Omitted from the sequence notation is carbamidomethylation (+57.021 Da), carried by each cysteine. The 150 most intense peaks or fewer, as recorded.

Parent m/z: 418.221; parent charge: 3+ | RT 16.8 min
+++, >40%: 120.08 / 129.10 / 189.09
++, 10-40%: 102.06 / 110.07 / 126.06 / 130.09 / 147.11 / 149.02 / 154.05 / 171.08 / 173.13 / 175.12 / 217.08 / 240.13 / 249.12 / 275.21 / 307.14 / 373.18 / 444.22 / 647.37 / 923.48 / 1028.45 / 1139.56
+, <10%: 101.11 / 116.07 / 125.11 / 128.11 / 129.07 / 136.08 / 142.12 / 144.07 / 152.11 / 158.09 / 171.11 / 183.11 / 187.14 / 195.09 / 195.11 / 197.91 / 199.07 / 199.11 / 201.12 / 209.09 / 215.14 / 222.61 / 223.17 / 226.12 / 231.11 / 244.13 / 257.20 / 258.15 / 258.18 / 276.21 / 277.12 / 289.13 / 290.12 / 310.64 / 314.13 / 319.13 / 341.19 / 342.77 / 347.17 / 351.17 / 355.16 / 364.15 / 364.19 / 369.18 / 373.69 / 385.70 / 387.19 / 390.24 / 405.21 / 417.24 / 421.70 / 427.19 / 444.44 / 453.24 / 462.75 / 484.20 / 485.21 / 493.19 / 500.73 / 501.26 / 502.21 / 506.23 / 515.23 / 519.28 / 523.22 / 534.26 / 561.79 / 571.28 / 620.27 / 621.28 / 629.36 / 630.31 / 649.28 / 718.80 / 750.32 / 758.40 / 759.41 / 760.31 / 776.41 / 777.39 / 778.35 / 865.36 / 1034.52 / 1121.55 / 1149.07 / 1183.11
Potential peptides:
1. LSEFEKEDKK [99%]
Modifications: none | Intensity explained: 47% | Backbone bonds with an ion: 9 of 9 | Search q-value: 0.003 | Source protein: Pyruvate, phosphate dikinase (HMPREF9195_01459, A0AA87NQM2) | Measured neutral mass: 1251.641 Da | Order not fixed by the main ion series: none
Labelled peaks:
- 101.11: Imm-K
- 102.06: Imm-E
- 120.08: Imm-F
- 129.10: y1-H2O
- 130.09: y1-NH3
- 147.11: y1
- 173.13: a2
- 183.11: b2-H2O
- 201.12: b2
- 257.20: y2-H2O
- 258.18: y2-NH3
- 275.21: y2
- 276.21: y2 isotope
- 369.18: int. EKE-H2O
- 387.19: int. EKE
- 390.24: y3
- 405.21: int. FEK
- 453.24: y7-H2O^2
- 493.19: int. SEFE
- 501.26: y4-H2O
- 502.21: int. EKED
- 519.28: y4
- 534.26: int. EFEK
- 629.36: y5-H2O
- 647.37: y5
- 758.40: y6-H2O
- 759.41: y6-H2O isotope
- 776.41: y6
- 923.48: y7
- 1034.52: y8-H2O
- 1121.55: y9-H2O
- 1139.56: y9

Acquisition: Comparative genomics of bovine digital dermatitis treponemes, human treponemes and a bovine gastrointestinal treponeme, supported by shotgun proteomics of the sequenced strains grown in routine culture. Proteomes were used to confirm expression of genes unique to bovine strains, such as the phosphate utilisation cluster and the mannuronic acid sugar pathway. The sample: material: cell pellet. Protein cleavage by trypsin. Instrument | Q Exactive.